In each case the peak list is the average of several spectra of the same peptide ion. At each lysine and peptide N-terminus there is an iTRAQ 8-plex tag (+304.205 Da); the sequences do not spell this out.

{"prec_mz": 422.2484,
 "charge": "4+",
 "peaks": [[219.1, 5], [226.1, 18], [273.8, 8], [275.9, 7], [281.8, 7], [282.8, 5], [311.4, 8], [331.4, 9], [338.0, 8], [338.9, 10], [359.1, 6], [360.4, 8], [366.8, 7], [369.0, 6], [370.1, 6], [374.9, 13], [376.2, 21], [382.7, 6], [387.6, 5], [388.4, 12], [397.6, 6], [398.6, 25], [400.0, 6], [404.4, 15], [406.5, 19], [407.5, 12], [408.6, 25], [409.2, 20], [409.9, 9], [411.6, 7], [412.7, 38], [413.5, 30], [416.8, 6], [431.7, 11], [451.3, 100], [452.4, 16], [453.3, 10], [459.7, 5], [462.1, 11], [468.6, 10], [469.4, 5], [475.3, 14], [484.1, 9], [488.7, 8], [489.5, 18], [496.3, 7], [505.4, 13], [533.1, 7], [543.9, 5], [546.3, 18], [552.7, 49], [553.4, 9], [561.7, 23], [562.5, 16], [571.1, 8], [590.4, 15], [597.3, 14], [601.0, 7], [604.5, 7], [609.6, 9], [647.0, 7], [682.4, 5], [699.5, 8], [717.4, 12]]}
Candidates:
- AVAMSATEGLK (secure, 99%)
Mods: only the fixed ones | Calculated monoisotopic mass: 1684.9643 Da | Explained intensity: 32% | From protein: ATP synthase subunit beta, chloroplastic (atpB, P19366) | Taxon: Arabidopsis thaliana
Identified fragments:
376.2	b1
382.7	b5^2+
451.3	y1
452.4	y1 M+1
462.1	y6^2+
475.3	b2
505.4	y7^2+
546.3	b3
552.7	b9-18^2+
561.7	b9^2+ or y8-18^2+

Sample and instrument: The biological material was derived from Arabidopsis thaliana. Fragmentation | CID. Expect fragment mass errors of up to 0.5 m/z.